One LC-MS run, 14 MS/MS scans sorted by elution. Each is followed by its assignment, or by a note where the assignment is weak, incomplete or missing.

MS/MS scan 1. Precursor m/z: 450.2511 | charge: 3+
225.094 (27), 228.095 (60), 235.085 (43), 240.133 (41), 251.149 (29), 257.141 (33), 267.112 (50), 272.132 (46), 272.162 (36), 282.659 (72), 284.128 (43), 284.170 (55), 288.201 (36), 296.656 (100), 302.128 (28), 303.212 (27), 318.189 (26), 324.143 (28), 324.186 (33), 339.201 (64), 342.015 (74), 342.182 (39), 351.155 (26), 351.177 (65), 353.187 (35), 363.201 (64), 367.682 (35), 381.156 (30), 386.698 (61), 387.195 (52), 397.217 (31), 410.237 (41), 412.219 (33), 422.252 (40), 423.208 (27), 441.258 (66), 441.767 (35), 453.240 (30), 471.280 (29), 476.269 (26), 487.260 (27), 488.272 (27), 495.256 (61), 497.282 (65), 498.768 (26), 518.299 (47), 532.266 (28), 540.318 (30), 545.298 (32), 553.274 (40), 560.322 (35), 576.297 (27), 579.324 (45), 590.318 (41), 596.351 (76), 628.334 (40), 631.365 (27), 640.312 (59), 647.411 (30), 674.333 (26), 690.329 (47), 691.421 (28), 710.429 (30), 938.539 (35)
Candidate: PGEKPMIVVNHK
Certainty: very strong, 99%
Close rivals: none
Modifications: none | Cleavages seen: 7 of 11
Identified fragments: 284.128 [b_3] | 284.170 [y_2] | 412.219 [b_4] | 476.269 [b_9++] | 497.282 [y_4] | 579.324 [y_5-NH3] | 596.351 [y_5] | 640.312 [b_6]

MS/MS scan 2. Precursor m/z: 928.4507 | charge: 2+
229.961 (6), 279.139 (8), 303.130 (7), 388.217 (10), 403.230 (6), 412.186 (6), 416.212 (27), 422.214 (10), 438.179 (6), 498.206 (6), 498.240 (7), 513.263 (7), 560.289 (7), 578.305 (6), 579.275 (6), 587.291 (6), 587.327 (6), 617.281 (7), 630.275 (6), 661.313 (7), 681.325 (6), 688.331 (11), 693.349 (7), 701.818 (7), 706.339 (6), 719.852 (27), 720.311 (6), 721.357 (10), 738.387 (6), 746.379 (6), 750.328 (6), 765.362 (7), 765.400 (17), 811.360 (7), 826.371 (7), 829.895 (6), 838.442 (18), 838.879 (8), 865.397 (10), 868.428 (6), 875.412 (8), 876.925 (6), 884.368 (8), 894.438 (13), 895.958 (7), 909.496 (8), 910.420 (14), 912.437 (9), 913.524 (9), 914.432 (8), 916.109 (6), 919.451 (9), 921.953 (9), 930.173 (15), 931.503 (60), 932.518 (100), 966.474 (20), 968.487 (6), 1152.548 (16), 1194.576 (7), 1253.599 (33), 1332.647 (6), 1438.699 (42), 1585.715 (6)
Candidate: STNLPFSQQSAATVAM(ox)GK at M+2
Certainty: very weak, 35%
Close rivals: STN(deam)LPFSQQSAATVAM(ox)GK at M+1 - very weak, 15%
The 1 Da shift has two readings: isotope or deamidation.
Identified fragments for the leading candidate: 303.130 [b_3] | 388.217 [a_4] | 416.212 [b_4] | 513.263 [b_5] | 693.349 [y_7] | 719.852 [y_14++] | 746.379 [y_8-H2O] | 875.412 [b_8] | 1194.576 [y_12] | 1438.699 [y_14]

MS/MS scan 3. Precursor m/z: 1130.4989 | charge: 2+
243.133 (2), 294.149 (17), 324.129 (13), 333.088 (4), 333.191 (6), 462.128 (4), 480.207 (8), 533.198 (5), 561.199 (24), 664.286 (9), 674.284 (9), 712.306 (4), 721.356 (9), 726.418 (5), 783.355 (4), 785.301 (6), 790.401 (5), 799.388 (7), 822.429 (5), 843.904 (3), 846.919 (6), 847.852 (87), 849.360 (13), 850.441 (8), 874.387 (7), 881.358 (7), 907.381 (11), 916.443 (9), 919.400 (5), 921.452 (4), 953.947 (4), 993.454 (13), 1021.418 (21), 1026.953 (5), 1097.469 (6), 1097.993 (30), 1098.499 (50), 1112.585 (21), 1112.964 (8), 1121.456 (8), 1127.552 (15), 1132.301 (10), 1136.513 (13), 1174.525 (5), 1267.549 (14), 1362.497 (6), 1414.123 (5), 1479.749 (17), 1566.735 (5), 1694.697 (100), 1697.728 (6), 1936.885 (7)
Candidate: HAN(deam)GENAWTGIDGNTGAIADM(ox)K
Certainty: moderate, 80%
Close rivals: none
Identified fragments: 294.149 [y_2] | 324.129 [b_3] | 480.207 [y_4] | 721.356 [y_7] | 783.355 [y_15++] | 881.358 [b_8] | 993.454 [y_10] | 1021.418 [b_10-H2O] | 1098.499 [prec-CH4SO++] | 1267.549 [b_12] | 1936.885 [y_19]

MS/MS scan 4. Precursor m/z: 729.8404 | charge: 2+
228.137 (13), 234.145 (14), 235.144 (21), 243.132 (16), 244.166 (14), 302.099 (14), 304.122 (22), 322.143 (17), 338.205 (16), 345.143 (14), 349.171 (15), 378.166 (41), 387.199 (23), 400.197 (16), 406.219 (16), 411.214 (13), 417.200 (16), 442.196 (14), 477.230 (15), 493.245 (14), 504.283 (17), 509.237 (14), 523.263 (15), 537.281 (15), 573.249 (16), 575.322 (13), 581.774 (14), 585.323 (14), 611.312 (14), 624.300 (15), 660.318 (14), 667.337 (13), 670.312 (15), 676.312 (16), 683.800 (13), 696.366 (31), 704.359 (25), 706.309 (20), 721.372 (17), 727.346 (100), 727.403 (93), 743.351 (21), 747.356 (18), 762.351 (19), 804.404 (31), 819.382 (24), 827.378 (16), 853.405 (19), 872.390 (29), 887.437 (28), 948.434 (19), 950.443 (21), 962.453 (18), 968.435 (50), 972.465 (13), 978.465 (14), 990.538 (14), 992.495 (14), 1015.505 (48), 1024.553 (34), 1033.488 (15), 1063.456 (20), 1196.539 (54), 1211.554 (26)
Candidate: VYDIDTQFQN(deam)SK
Certainty: very strong, 98%
Close rivals: none
Modifications: deamidation on N10 | Cleavages seen: 8 of 11
Identified fragments: 234.145 [y_2] | 235.144 [a_2] | 349.171 [y_3] | 378.166 [b_3] | 477.230 [y_4] | 624.300 [y_5] | 853.405 [y_7] | 968.435 [y_8] | 1196.539 [y_10]

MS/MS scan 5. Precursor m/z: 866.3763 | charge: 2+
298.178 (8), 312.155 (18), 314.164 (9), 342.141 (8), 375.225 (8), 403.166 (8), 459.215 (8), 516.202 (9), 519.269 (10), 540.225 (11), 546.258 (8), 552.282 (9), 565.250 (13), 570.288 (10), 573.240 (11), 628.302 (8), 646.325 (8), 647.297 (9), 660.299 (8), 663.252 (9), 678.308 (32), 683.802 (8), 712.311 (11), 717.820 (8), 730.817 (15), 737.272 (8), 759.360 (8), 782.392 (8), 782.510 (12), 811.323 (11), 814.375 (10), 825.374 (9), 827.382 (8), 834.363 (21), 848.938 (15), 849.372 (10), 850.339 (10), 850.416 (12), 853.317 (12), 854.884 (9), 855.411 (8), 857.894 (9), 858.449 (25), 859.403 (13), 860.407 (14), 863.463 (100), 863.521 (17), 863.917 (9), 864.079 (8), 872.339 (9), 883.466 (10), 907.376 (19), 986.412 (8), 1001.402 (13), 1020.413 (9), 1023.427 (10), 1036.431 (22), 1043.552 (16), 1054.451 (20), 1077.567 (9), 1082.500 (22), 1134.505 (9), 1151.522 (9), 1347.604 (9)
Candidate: EQYNKEDFPVDYAN
Certainty: weak, 60%
Close rivals: none
Identified fragments: 403.166 [b_3-H2O] | 647.297 [y_11-H2O++] | 660.299 [y_6-H2O] | 678.308 [y_6] | 825.374 [y_7] | 907.376 [b_7] | 1036.431 [b_8-H2O] | 1054.451 [b_8] | 1347.604 [b_11-H2O]

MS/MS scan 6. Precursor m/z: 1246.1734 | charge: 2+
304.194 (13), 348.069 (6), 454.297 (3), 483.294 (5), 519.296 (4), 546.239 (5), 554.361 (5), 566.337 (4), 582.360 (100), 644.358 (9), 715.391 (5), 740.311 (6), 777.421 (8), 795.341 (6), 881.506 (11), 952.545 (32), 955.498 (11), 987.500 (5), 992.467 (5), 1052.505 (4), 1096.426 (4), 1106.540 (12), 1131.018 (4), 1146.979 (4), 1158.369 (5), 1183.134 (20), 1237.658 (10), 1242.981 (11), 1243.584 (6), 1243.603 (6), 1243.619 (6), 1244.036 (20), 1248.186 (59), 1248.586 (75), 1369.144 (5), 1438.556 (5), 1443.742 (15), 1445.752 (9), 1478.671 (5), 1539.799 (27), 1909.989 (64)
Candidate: AGIQLVPTTAPASTPVGTNAPLAESK
Certainty: strong, 90%
Close rivals: none
Modifications: none | Cleavages seen: 7 of 25
Identified fragments: 483.294 [b_5] | 554.361 [a_6] | 582.360 [b_6] | 644.358 [y_6] | 715.391 [y_7] | 881.506 [b_9] | 952.545 [b_10] | 955.498 [y_20++] | 987.500 [y_10] | 1237.658 [prec-NH3++] | 1539.799 [y_16] | 1909.989 [y_20]

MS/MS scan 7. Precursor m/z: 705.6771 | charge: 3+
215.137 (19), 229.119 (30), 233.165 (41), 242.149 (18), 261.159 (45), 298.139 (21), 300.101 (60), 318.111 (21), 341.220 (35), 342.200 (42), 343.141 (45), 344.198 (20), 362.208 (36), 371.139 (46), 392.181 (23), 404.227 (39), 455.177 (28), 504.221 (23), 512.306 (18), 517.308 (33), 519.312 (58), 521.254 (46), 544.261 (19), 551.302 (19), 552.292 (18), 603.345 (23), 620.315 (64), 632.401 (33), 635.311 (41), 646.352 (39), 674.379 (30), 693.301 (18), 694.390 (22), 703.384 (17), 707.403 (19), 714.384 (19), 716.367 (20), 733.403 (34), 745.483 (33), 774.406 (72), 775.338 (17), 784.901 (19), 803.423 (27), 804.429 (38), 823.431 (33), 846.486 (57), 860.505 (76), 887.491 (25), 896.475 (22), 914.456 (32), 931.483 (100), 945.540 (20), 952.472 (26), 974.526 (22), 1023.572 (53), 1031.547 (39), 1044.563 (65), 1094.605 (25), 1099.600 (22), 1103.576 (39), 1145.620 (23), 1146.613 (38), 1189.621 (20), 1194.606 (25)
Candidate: MIGGGNYVEYGSLQELTQR
Certainty: very strong, 99%
Close rivals: none
Modifications: none | Cleavages seen: 9 of 18
Identified fragments: 404.227 [y_3] | 517.308 [y_4] | 646.352 [y_5] | 693.301 [b_7] | 774.406 [y_6] | 775.338 [b_8-NH3] | 887.491 [y_7] | 974.526 [y_8] | 1031.547 [y_9] | 1194.606 [y_10]

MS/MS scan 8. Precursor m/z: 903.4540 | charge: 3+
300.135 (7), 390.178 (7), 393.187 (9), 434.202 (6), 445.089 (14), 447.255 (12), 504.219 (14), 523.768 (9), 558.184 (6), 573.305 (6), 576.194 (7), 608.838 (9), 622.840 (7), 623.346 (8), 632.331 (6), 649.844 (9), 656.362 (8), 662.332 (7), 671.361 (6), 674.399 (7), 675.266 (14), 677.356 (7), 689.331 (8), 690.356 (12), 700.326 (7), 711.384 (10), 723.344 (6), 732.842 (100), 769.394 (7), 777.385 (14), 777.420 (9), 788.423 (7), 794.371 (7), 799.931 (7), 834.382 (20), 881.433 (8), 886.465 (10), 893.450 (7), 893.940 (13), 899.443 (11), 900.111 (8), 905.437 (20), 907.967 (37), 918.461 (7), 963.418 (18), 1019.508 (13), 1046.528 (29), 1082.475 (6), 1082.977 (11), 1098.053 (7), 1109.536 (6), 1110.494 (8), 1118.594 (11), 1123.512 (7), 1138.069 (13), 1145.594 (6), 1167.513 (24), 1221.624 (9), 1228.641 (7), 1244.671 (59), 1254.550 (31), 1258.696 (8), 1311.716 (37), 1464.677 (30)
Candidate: unidentified

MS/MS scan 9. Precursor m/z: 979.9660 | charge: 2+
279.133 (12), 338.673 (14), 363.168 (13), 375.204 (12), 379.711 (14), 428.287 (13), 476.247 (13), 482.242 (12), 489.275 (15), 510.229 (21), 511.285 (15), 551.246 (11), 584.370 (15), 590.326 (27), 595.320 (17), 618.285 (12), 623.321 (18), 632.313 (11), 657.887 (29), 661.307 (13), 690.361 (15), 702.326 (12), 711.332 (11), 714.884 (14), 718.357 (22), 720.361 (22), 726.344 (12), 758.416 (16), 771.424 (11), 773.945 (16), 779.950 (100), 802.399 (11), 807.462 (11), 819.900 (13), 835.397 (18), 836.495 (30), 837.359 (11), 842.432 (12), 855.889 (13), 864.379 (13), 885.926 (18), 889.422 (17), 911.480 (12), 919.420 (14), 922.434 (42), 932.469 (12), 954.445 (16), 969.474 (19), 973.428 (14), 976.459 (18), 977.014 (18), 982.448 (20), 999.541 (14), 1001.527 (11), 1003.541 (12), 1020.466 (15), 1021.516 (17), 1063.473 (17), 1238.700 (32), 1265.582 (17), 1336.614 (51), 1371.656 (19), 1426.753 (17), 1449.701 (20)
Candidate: FTNFIADEVSNGLNDFR
Certainty: strong, 90%
Close rivals: none
Modifications: none | Cleavages seen: 7 of 16
Identified fragments: 363.168 [b_3] | 375.204 [internal NFI] | 482.242 [a_4] | 510.229 [b_4] | 623.321 [b_5] | 835.397 [y_7] | 922.434 [y_8] | 1020.466 [b_9-NH3] | 1021.516 [y_9] | 1265.582 [y_11] | 1336.614 [y_12] | 1449.701 [y_13]

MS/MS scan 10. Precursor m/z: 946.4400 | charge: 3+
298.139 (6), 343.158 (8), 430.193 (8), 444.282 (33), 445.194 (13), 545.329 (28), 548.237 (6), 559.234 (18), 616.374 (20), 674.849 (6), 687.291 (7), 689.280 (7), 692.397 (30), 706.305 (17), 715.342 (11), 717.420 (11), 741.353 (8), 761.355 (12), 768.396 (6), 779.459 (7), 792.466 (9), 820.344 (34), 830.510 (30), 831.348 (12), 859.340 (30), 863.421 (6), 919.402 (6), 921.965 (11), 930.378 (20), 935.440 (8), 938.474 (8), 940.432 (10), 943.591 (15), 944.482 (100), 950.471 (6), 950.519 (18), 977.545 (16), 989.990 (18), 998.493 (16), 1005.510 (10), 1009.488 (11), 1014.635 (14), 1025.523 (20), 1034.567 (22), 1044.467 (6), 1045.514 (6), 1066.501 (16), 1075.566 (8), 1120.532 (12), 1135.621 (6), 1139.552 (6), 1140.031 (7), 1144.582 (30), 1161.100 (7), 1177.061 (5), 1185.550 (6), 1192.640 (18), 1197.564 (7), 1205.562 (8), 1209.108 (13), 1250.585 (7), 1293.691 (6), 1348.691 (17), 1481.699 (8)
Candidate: DTVENFNPYAEGGAGTGTGWVFTPLSK plus a sodium ion in place of a proton (+21.982 Da), site not determined
Certainty: strong, 90%
Close rivals: none
Identified fragments: 298.139 [b_3-H2O] | 444.282 [y_4] | 445.194 [b_4] | 545.329 [y_5] | 559.234 [b_5] | 689.280 [b_6-NH3] | 692.397 [y_6] | 706.305 [b_6] | 768.396 [y_16++] | 820.344 [b_7] | 940.432 [prec-H2O+++] | 977.545 [y_8] | 1009.488 [y_20++] | 1034.567 [y_9] | 1066.501 [y_21++] | 1135.621 [y_10] | 1140.031 [y_22++] | 1192.640 [y_11] | 1293.691 [y_12]

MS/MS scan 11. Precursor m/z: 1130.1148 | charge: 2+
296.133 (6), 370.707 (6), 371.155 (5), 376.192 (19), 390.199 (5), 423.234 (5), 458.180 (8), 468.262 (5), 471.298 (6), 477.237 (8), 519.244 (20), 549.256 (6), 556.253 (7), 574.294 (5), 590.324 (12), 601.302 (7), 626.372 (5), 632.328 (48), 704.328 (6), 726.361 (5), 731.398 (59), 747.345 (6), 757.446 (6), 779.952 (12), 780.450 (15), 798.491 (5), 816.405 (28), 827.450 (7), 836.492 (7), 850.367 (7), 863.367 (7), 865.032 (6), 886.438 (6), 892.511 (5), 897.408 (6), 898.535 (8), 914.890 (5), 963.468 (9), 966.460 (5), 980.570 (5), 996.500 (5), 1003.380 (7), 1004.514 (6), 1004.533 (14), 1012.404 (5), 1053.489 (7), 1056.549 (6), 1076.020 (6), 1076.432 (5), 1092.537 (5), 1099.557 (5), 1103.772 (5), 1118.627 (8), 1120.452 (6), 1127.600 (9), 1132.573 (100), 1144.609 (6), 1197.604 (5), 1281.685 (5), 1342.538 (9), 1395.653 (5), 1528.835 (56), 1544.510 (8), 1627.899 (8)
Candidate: (+26)-TYVELVPTNVLPENFVSAIK
Certainty: weak, 40%
Close rivals: none
Identified fragments: 390.199 [b_3] | 519.244 [b_4] | 632.328 [b_5] | 731.398 [b_6] | 1004.533 [y_9] | 1528.835 [y_14] | 1627.899 [y_15]

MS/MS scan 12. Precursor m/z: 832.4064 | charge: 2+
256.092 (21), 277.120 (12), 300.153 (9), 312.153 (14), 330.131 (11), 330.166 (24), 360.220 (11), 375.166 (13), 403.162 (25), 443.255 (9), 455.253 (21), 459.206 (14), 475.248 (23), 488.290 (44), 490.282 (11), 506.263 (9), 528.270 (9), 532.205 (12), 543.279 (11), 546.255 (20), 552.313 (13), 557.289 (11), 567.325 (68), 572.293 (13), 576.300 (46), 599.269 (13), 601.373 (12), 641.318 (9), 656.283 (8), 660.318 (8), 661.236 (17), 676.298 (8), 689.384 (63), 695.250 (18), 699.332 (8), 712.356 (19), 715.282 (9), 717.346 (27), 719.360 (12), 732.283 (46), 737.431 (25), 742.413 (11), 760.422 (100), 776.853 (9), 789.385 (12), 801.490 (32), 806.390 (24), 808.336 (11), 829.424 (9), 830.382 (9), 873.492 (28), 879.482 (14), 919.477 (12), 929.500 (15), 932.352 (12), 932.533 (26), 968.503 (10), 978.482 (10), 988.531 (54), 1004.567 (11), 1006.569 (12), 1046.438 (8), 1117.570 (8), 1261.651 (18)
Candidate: (+26)-DGGFEEAMSLLPIMK
Certainty: strong, 90%
Close rivals: none
Modifications: an acetaldehyde adduct on the N-terminus | Cleavages seen: 7 of 14
Identified fragments: 256.092 [b_3] | 330.131 [internal EEA] | 375.166 [a_4] | 403.162 [b_4] | 488.290 [y_4] | 532.205 [b_5] | 601.373 [y_5] | 732.283 [b_7] | 801.490 [y_7] | 932.352 [b_9-H2O] | 932.533 [y_8] | 1261.651 [y_11]

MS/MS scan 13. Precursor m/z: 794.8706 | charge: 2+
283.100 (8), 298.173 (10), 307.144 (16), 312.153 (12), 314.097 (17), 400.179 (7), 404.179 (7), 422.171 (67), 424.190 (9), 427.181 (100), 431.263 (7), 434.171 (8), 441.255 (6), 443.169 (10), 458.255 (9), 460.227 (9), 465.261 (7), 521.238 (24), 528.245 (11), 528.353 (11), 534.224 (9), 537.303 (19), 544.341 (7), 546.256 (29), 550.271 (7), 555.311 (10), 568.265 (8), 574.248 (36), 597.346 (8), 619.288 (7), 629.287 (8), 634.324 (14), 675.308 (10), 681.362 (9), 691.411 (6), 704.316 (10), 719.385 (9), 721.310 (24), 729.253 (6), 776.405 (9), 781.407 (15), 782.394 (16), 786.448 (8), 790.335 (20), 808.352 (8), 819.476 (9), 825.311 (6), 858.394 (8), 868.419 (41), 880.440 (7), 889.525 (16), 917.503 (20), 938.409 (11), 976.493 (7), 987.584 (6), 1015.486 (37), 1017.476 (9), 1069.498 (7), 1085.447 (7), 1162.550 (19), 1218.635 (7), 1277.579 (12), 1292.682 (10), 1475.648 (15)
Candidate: (+26)-IGDDFFSFIVDC(cam)K
Certainty: strong, 85%
Close rivals: none
Modifications: an acetaldehyde adduct on the N-terminus and carbamidomethylation on C12 | Cleavages seen: 9 of 12
Identified fragments: 307.144 [y_2] | 312.153 [b_3] | 422.171 [y_3] | 427.181 [b_4] | 521.238 [y_4] | 546.256 [a_5] | 574.248 [b_5] | 634.324 [y_5] | 721.310 [b_6] | 790.335 [b_7-H2O] | 808.352 [b_7] | 868.419 [y_7] | 1015.486 [y_8] | 1162.550 [y_9] | 1277.579 [y_10]

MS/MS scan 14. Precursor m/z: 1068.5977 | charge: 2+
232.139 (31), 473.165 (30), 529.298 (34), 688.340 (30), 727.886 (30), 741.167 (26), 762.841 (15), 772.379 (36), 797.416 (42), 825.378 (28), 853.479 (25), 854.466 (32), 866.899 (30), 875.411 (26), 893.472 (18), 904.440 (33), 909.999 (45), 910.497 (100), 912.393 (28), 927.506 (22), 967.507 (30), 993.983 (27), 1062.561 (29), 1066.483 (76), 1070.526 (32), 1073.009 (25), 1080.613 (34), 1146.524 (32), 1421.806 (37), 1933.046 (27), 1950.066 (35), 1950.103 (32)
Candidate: LDQVNQVIGIDLLSQSLLPA
Certainty: moderate, 70%
Close rivals: none
Identified fragments: 797.416 [b_7] | 893.472 [b_8-NH3] | 910.497 [b_8] | 967.507 [b_9] | 1080.613 [b_10] | 1421.806 [b_13] | 1933.046 [b_18-NH3] | 1950.103 [b_18]

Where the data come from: Source organism: Arabidopsis thaliana. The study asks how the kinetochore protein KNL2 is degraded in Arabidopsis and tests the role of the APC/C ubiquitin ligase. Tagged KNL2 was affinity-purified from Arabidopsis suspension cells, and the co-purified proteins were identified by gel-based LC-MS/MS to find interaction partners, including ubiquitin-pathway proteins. The digest was prepared with trypsin. The measurements were made on maXis.